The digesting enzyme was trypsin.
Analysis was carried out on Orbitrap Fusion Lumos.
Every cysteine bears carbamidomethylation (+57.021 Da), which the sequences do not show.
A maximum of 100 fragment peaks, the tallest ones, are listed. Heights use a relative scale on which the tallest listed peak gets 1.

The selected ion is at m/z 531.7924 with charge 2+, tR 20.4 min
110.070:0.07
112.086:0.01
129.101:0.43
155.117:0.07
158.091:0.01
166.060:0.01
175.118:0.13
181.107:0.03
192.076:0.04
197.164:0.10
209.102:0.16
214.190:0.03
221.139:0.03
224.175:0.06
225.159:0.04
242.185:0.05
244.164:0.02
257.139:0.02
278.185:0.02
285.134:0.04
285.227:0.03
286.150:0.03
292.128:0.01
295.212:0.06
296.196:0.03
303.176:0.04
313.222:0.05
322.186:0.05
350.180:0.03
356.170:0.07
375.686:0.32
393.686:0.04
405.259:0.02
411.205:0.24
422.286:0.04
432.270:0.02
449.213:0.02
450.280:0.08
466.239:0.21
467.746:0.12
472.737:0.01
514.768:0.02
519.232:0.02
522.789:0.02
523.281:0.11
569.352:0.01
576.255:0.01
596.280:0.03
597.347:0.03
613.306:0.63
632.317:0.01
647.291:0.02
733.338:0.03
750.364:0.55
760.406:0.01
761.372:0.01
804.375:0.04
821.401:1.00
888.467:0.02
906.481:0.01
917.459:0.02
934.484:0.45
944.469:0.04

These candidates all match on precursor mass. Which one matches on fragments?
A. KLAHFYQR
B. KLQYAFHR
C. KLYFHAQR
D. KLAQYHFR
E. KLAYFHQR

Select A (KLAHFYQR). Counting the matched b and y ions gives 16 for A, 7 for B, 9 for C, 11 for D and 12 for E.

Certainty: near certain, 99%
Labelled peaks:
  175.12 y1
  303.18 y2
  466.24 y3
  613.31 y4
  750.36 y5
  375.69 y5²⁺
  821.40 y6
  411.21 y6²⁺
  934.48 y7
  467.75 y7²⁺
  242.19 b2
  313.22 b3
  450.28 b4
  597.35 b5
  760.41 b6
  888.47 b7
  158.09 y1-NH3
  286.15 y2-NH3
  449.21 y3-NH3
  596.28 y4-NH3
  733.34 y5-NH3
  804.38 y6-NH3
  917.46 y7-NH3
  224.18 b2-H2O
  225.16 b2-NH3
  295.21 b3-H2O
  296.20 b3-NH3
  432.27 b4-H2O
  214.19 a2
  285.23 a3
  422.29 a4
  569.35 a5
  522.79 prec-H2O²⁺
  523.28 prec-NH3²⁺
  181.11 int. AH-CO
  209.10 int. AH
  257.14 int. HF-CO
  285.13 int. HF
  292.13 int. YQ
  322.19 int. LAH
  356.17 int. AHF
  519.23 int. AHFY
  576.26 int. HFYQ
  110.07 imm H
  112.09 imm R-NH3